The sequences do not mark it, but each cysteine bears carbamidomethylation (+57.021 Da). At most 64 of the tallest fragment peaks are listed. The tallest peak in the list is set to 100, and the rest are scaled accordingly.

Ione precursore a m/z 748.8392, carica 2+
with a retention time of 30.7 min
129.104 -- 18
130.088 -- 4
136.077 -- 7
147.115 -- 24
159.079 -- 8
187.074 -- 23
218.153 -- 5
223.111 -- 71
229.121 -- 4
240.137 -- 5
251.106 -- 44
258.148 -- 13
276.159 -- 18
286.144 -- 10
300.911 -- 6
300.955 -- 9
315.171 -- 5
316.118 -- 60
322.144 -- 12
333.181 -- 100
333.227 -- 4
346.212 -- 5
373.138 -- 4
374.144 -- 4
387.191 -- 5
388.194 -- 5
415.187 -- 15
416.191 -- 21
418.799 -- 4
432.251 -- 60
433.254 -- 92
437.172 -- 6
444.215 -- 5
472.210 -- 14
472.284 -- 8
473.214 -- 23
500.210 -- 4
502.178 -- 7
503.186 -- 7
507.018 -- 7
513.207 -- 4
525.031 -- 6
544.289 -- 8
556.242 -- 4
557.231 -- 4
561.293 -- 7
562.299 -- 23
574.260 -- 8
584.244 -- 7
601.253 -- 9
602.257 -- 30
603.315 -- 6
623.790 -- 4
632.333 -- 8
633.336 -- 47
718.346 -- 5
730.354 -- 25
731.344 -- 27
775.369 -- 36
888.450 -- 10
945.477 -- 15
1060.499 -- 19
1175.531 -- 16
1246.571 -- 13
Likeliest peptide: SYADN[Deamidated]GIGDEQQAK
Estimated probability: 99%
Calculated monoisotopic mass: 1495.6427 Da; Precursor mass error: +14.1 ppm; Bond coverage: 11 of 13; Measured neutral mass: 1495.664 Da; Stretches of unproven order: S1-Y2, E10-Q11
Fragment matches: 129.104 = y_1-H2O, 130.088 = y_1-NH3, 136.077 = Imm-Y, 147.115 = y_1, 218.153 = y_2, 223.111 = a_2, 251.106 = b_2, 286.144 = int N[Deamidated]GI, 322.144 = b_3, 346.212 = y_3, 373.138 = int DEQ, 415.187 = int IGDE, 437.172 = b_4, 603.315 = y_5, 623.790 = y_12^2, 718.346 = y_6, 775.369 = y_7, 888.450 = y_8, 945.477 = y_9, 1060.499 = y_10, 1175.531 = y_11, 1246.571 = y_12

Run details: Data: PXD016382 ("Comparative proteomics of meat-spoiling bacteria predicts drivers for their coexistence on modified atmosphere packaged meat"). Proteolytic enzyme: trypsin. Instrument = Q Exactive HF-X; fragmentation = HCD.